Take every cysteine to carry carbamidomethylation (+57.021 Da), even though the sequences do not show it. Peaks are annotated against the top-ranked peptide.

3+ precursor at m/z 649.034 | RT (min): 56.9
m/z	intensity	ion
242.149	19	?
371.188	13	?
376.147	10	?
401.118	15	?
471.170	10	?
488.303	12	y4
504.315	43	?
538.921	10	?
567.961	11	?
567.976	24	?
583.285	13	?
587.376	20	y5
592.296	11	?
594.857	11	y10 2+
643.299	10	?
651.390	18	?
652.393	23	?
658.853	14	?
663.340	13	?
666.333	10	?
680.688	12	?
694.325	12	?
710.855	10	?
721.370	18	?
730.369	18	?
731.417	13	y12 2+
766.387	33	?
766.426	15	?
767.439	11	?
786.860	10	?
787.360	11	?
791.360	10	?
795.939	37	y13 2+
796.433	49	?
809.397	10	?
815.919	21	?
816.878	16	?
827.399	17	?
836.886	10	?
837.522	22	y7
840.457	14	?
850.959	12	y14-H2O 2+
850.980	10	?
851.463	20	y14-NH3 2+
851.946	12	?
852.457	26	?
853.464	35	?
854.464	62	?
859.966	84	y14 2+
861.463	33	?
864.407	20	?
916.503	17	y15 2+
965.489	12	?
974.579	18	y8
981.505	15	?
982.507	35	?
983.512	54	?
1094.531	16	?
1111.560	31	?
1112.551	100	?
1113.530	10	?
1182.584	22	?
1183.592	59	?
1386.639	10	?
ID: LLQECLTLHHLVVEIK
Conf.: confident
Alternatives: -
Modifications: only the fixed ones
Theoretical neutral mass: 1944.0867 Da
Intensity explained: 19%
Bonds covered: 9 of 15
Protein match: 8-oxo-dGDP phosphatase NUDT18 (NUDT18, Q6ZVK8)
Location: 237-252
Protein's organism: Homo sapiens
Probable second peptide in the scan: IAEESNFPFIK (2+, m/z 647.83): y4 = 504.315; y5 = 651.390; b7 = 791.360; y7 = 852.457; y8 = 981.505

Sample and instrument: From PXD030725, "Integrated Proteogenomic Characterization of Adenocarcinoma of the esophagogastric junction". The sample under study is from Homo sapiens. For digestion, trypsin was used. Analysis was carried out on autoflex.